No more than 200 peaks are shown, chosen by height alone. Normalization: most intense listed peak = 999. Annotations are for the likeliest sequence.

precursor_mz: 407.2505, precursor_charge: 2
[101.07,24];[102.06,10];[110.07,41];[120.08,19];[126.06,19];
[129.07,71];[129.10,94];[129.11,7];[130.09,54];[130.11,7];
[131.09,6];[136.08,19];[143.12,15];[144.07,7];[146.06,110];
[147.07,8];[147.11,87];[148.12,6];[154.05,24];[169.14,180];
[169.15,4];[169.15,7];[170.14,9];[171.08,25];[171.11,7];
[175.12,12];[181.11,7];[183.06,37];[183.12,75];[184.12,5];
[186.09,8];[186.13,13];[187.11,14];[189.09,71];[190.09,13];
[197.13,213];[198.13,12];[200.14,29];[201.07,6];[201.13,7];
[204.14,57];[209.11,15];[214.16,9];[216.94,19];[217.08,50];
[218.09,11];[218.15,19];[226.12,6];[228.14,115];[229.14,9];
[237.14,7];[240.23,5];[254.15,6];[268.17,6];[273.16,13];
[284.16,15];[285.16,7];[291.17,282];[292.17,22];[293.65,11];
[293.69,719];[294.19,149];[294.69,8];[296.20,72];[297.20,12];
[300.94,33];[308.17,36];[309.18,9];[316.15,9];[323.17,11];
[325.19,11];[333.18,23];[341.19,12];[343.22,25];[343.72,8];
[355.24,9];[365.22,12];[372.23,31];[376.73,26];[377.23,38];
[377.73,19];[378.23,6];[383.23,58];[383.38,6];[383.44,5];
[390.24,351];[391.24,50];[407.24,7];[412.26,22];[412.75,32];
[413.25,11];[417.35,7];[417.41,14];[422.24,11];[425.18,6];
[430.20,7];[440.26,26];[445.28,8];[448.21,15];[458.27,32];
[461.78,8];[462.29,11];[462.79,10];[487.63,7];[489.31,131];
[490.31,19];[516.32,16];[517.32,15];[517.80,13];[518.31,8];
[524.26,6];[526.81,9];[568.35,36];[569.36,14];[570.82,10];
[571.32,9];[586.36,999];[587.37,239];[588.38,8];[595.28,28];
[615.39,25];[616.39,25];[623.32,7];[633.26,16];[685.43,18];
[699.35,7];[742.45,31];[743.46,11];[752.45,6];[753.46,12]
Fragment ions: a2 = 101.07, b2 = 129.07, y1-H2O = 129.10, y1-NH3 = 130.09, y1-H2O 13C = 130.11, y1-NH3 13C = 131.09, y1 = 147.11, y1 13C = 148.12, internal VP-CO = 169.14, internal VP-CO 13C = 170.14, y2-H2O = 186.13, y2-NH3 = 187.11, internal VP = 197.13, internal VP 13C = 198.13, a3 = 200.14, y2 = 204.14, b3 = 228.14, b3 13C = 229.14, internal GVP = 254.15, y3-H2O = 273.16, y3 = 291.17, y3 13C = 292.17, y6^2+ = 293.69, y6^2+ 13C = 294.19, y6^2+ 13C2 = 294.69, internal VPV = 296.20, b4 = 325.19, y7^2+ = 343.22, y7^2+ 13C = 343.72, y4-H2O = 372.23, internal PVVS = 383.23, y4 = 390.24, y4 13C = 391.24, internal PVVSG = 440.26, y5 = 489.31, y5 13C = 490.31, y6-H2O = 568.35, y6-H2O 13C = 569.36, y6 = 586.36, y6 13C = 587.37, y6 13C2 = 588.38, y7 = 685.43, y8 = 742.45, y8 13C = 743.46
Candidate: AGVPVVSGK
Confidence: 0.99
Modifications: none; Monoisotopic mass: 812.4756 Da; Precursor mass error: +13.3 ppm; Share of listed intensity explained: 75%; From protein: Signal recognition particle receptor FtsY (ftsY, A0AB35FYC7); Location: 237-245; Order taken from the database: none

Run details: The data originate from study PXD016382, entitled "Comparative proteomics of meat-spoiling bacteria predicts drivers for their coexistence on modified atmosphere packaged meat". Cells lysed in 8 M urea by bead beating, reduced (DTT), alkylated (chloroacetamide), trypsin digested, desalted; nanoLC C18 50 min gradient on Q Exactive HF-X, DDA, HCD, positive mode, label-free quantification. Sample conditions: material: bacterial cells; medium: meat simulation medium; time: exponential growth phase. Proteins were subjected to digestion with trypsin. The spectra come from Q Exactive HF-X, and fragmentation was by HCD.